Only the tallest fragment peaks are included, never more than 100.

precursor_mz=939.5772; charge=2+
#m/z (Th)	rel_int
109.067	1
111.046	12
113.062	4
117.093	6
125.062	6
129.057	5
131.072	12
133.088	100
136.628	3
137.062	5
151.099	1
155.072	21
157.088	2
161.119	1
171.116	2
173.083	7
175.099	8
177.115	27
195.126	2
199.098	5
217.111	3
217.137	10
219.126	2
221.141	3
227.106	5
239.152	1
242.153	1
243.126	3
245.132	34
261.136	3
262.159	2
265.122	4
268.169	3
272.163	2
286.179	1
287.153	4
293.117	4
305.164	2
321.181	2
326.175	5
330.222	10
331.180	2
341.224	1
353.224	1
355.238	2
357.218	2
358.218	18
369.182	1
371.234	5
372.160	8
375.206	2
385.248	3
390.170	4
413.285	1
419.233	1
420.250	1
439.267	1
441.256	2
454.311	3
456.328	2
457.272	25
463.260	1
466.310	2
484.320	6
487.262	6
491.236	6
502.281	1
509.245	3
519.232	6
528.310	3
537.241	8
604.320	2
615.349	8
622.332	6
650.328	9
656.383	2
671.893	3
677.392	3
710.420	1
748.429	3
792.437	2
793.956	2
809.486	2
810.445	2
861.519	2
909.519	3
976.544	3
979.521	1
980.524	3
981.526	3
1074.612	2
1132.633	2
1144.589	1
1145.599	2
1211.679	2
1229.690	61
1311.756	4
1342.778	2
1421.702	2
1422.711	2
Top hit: AIGLVLPSLVGKLDGAAQR
Probability correct: 90%
Molecular formula: C84H148N24O24 | Theoretical neutral mass: 1877.1098 Da | Precursor mass error: +16.0 ppm | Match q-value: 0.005
Annotation: 242.153 is b3; 355.238 is b4; 454.311 is b5; 502.281 is y5; 656.383 is y13(2+); 1311.756 is y13
Probable second peptide in the scan: EYPFIPGVDIAGTVVSSK (2+, m/z 940.01): 293.117 is b2; 321.181 is y3; 390.170 is b3; 420.250 is y4; 537.241 is b4; 650.328 is b5; 677.392 is y7; 748.429 is y8; 861.519 is y9; 976.544 is y10; 1132.633 is y12; 1229.690 is y13; 1342.778 is y14

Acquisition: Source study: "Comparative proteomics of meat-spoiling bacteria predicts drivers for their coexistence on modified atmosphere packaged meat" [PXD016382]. Conditions of this sample: material: bacterial cells; medium: meat simulation medium; time: exponential growth phase. The peptides come from proteins digested with trypsin. Run on Q Exactive HF-X, fragmented with HCD.